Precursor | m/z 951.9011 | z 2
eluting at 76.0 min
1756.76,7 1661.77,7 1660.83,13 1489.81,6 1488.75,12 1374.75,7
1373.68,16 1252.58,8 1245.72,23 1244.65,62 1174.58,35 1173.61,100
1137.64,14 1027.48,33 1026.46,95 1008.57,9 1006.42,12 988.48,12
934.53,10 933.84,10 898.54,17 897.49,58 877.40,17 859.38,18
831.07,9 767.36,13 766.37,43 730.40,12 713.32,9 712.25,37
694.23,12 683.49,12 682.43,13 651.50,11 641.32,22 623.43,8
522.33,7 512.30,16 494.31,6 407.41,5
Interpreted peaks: 407.41 -> y3+ +FLK, 522.33 -> y4+ +D, 651.50 -> y5+ +E, 766.37 -> y6+ +D, 897.49 -> y7+ +M, 1026.46 -> y8+ +E, 1173.61 -> y9+ +F, 1244.65 -> y10+ +A, 1373.68 -> y11+ +E, 1488.75 -> y12+ +D, 1660.83 -> y14+ +GD, 831.07 -> y14++, 730.40 -> b7+, 877.40 -> b8+ +F, 1006.42 -> b9+ +E, 1137.64 -> b10+ +M, 1252.58 -> b11+ +D, 1756.76 -> b15+, 1008.57 -> y8-H2O+, 512.30 -> b5-H2O+, 641.32 -> b6-H2O+, 712.25 -> b7-H2O+, 859.38 -> b8-H2O+, 988.48 -> b9-H2O+, 713.32 -> b7-H2O+ isotope, 767.36 -> y6+ isotope, 898.54 -> y7+ isotope, 1027.48 -> y8+ isotope, 1174.58 -> y9+ isotope, 1245.72 -> y10+ isotope, 1374.75 -> y11+ isotope, 1489.81 -> y12+ isotope, 1661.77 -> y14+ isotope
Proposed sequence: ELGDDEAFEMDEDFLK, probability 99%
Modifications: none | Precursor mass error: -0.0 ppm | Matched intensity: 92% | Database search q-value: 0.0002 | From protein: Lysine--tRNA ligase (lysS, Q181F2) | Neutral mass: 1901.788 Da | Residues the ladder does not order: E1-L2, G3-D4, F14-L15

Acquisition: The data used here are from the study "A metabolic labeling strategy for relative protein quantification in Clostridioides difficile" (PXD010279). Source organism: Clostridioides difficile 630. The study establishes 15N metabolic labeling for relative protein quantification in Clostridioides difficile 630Δerm. Cytosolic proteomes of cells grown in complex medium (BHI) and two minimal media (CDMM, CDCM), harvested in late exponential and early stationary phase in biological triplicates, were spiked with a 15N-labelled heavy standard and compared with label-free quantification (NSAF, LFQ). Sample conditions: strain: 630Δerm; material: cells; extract: cytosolic protein fraction; medium: brain heart infusion (BHI) complex medium; time: late exponential phase; internal standard: 15N-labelled cells grown on 15N-CDCM. Digestion was done with trypsin. Spectra were acquired by CID fragmentation; the instrument was LTQ Orbitrap Velos. Expect fragment mass errors of up to 0.5 m/z.